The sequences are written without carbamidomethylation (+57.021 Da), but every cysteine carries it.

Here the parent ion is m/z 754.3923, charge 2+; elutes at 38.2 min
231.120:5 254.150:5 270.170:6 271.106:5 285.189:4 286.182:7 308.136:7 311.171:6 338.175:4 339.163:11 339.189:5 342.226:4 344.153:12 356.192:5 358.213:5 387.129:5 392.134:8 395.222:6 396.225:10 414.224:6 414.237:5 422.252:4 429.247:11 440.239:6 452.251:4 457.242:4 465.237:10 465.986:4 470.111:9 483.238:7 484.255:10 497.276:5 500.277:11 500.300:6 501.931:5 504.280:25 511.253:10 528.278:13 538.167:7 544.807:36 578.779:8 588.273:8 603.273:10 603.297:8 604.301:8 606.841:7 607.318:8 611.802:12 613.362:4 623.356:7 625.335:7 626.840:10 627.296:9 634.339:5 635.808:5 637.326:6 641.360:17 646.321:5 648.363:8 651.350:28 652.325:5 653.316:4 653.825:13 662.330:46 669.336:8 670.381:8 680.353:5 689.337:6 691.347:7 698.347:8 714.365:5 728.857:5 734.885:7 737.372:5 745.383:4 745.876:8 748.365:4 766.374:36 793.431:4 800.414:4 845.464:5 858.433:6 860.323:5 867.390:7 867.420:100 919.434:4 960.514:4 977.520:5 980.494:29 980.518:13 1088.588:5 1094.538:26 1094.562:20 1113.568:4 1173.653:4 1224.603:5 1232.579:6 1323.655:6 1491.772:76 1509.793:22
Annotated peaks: 504.280: y4, 651.350: y5 +F, 766.374: y6 +D, 867.420: y7 +T, 980.494: y8 +L, 1094.538: y9 +N, 611.802: y10²⁺ +Q, 1323.655: y11 +T, 662.330: y11²⁺, 414.237: b4, 528.278: b5 +N, 641.360: b6 +L, 358.213: y3-NH3, 748.365: y6-H2O, 603.297: y10-NH3²⁺, 653.316: y11-H2O²⁺, 653.825: y11-NH3²⁺, 689.337: y12-NH3²⁺, 396.225: b4-H2O, 511.253: b5-NH3, 623.356: b6-H2O, 745.383: precursor-H2O²⁺, 745.876: precursor-NH3²⁺, 356.192: internal QNL, 457.242: internal TQNL
Top candidate: LATQNLTDFESLR (confident)
Molecular formula: C65H106N18O23; Theoretical neutral mass: 1506.7678 Da; Error: +1.5 ppm; Explained intensity: 41%; Protein: Na/Pi-cotransporter family protein (BruAb1_1476, Q57C30); Location: 398-410; Precursor neutral mass: 1506.770 Da

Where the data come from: The sample was obtained from Brucella abortus. The study characterises Mpc, a lipid transport complex with homology to the Mla and Pqi systems, in Brucella abortus, looking at its roles in envelope stress tolerance, macrophage survival and outer membrane vesicle lipid composition. This proteomics dataset is a Strep-tag pull-down of MpcA from a strain carrying chromosomal MpcA-StrepTag, used to identify its interaction partners. Recorded for this sample: material: cell lysate; extract: Strep-tag affinity pull-down of MpcA (MagStrep XT beads). Peptides were produced with trypsin as the protease. What were the spectra measured on? timsTOF Pro.